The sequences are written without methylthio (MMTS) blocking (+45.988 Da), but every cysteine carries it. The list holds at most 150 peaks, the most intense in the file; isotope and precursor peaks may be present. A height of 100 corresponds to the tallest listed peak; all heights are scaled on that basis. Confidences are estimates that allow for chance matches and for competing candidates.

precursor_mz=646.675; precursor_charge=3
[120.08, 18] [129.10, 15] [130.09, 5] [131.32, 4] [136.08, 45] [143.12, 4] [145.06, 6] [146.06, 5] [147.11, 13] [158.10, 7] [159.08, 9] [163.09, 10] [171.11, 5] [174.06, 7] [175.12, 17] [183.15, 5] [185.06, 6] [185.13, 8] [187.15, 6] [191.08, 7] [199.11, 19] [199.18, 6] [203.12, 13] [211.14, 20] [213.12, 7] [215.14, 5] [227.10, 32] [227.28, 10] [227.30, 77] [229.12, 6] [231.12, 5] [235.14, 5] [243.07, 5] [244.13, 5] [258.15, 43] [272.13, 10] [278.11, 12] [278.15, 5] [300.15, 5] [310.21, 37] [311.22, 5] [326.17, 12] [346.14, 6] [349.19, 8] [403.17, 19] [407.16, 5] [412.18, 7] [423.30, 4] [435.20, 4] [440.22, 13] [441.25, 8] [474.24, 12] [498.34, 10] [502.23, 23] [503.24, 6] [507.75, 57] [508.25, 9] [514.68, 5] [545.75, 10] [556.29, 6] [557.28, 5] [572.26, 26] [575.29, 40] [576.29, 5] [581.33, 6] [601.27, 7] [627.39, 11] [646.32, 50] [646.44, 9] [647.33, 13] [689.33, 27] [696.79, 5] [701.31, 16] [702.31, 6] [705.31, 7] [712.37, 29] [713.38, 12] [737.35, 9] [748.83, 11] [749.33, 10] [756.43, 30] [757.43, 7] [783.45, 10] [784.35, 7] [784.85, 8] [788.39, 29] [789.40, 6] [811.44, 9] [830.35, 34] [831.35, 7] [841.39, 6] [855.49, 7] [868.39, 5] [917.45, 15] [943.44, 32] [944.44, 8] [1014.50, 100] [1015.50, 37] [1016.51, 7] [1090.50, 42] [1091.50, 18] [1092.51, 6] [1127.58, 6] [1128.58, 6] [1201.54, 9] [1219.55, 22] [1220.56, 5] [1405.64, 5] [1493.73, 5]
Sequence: MVDGVPLVIPEVNPEAMK
Confidence: 99%
Other contenders: none
PTMs: none
Molecular formula: C86H144N20O26S2
Monoisotopic mass: 1937.0002 Da
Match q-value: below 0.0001
Observed mass: 1937.003 Da
Stretches of unproven order: M1-V2, P6-L7, P14-E15
Fragment annotation:
129.10  y1-H2O
130.09  y1-NH3
147.11  y1
203.12  a2
231.12  b2
272.13  int VDG
278.15  y2
310.21  int VPL
311.22  int VPL+i
326.17  int PEV
346.14  b3
349.19  y3
403.17  b4
412.18  int NPEA
423.30  int PLVI
440.22  int PEVN
474.24  a5
502.23  b5
503.24  b5+i
507.75  y9^2
508.25  y9^2+i
557.28  y5-H2O
575.29  y5
576.29  y5+i
689.33  y6
712.37  b7
713.38  b7+i
783.45  a8
788.39  y7
789.40  y7+i
811.44  b8
917.45  y8
1014.50  y9
1015.50  y9+i
1016.51  y9+2i
1127.58  y10
1128.58  y10+i

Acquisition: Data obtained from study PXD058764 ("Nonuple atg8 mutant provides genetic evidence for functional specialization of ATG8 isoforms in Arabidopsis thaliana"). In terms of species, the sample is from Arabidopsis thaliana. The sample: strain: Col-0; material: seedlings, 7-day-old; extract: streptavidin pull-down of biotinylated proteins, on-bead trypsin digest. The peptides come from proteins digested with trypsin. The spectra come from Orbitrap Exploris 480, and fragmentation was by HCD.